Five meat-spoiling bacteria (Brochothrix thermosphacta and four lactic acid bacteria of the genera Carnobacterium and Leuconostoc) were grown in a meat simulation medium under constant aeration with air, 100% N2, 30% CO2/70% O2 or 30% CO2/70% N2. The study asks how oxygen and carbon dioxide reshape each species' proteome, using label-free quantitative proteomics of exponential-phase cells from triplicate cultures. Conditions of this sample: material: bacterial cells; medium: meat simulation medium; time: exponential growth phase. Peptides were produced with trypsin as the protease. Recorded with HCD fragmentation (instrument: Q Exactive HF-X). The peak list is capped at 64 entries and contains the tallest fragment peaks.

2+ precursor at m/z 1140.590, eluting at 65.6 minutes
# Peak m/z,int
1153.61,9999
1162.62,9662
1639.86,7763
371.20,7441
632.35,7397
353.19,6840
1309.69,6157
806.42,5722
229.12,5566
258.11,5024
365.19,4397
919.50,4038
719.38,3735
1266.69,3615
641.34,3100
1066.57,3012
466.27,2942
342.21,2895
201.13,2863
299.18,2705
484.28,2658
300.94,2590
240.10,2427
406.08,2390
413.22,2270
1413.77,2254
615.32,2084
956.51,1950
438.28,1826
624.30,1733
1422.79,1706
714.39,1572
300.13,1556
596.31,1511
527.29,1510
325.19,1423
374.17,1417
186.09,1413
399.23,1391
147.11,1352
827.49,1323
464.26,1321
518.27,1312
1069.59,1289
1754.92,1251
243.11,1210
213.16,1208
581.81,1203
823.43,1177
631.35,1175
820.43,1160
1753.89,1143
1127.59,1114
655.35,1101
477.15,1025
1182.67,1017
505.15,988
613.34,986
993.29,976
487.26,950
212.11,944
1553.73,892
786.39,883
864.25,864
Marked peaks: 147.11 -> y1, 365.19 -> y3, 464.26 -> y4, 632.35 -> y6, 719.38 -> y7, 806.42 -> y8, 919.50 -> y9, 1066.57 -> y10, 1153.61 -> y11, 1266.69 -> y12, 1413.77 -> y13, 1639.86 -> y15, 820.43 -> y15²⁺, 229.12 -> b2, 342.21 -> b3, 399.23 -> b4, 527.29 -> b5, 641.34 -> b6, 1127.59 -> b10, 518.27 -> y5-NH3, 615.32 -> y6-NH3, 624.30 -> b6-NH3, 201.13 -> a2, 613.34 -> a6, 186.09 -> internal GQ, 212.11 -> internal NP, 243.11 -> internal QN, 299.18 -> internal LGQ, 300.13 -> internal GQN, 413.22 -> internal LGQN, 487.26 -> internal PEFI
Candidates:
#1 DILGQNPEFISFLSSPAVSMK 0.90
PTMs: none; Formula: C103H162N24O32S; Matched intensity: 54%; Bond coverage: 16 of 20; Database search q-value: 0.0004; Species: Brochothrix thermosphacta; Measured neutral mass: 2279.165 Da; Residues the ladder does not order: D1-I2, P7-E8, P16-A17, S19-M20